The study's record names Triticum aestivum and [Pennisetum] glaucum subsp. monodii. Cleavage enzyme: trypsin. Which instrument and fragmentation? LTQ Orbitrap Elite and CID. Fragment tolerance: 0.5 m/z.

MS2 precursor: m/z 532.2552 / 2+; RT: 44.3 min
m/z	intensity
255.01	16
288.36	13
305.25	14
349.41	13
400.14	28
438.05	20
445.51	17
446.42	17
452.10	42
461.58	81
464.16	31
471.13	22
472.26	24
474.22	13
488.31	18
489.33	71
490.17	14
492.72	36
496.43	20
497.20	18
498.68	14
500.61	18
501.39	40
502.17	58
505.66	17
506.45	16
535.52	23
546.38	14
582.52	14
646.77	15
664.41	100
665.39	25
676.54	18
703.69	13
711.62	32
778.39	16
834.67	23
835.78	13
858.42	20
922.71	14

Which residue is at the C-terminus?
It is arginine (R).

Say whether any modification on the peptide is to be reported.
No, none.

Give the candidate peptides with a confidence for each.
AASGLEADSSR (confident, 99%)

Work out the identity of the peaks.
349.41 y3; 400.14 b5; 461.58 y9²⁺; 464.16 y4; 535.52 y5; 582.52 b7-H2O; 664.41 y6; 665.39 y6 M+1; 834.67 y8; 835.78 y8 M+1

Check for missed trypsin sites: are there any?
No site was missed.